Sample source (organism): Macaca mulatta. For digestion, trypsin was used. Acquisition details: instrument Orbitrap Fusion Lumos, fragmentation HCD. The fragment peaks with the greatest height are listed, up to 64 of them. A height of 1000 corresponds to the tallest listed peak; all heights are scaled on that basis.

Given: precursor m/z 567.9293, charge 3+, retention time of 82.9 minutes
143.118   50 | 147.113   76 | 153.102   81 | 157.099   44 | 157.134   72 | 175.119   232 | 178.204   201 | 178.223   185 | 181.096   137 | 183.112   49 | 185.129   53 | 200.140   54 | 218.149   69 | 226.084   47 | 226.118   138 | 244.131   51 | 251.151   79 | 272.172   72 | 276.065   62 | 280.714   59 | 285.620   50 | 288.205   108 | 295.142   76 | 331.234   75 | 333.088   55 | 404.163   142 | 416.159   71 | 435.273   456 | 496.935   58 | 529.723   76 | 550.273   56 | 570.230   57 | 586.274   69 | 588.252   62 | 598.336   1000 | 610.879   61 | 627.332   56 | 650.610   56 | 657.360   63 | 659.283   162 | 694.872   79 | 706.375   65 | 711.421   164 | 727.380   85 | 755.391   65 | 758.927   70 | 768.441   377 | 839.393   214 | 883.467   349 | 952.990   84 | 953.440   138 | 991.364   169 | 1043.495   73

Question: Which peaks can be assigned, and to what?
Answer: 175.119: y1 | 288.205: y2 | 435.273: y3 | 598.336: y4 | 711.421: y5 | 768.441: y6 | 883.467: y7 | 1043.495: y8 | 244.131: b2 | 404.163: b3 | 588.252: b5 | 659.283: b6 | 991.364: b9 | 226.118: b2-H2O | 570.230: b5-H2O | 285.620: b5-H2O^2+ | 276.065: int C[Carbamidomethyl]D | 333.088: int C[Carbamidomethyl]DG | 416.159: int C[Carbamidomethyl]PSA

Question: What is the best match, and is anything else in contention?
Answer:
#1 DKC[Carbamidomethyl]PSAC[Carbamidomethyl]DGLYFLR	99%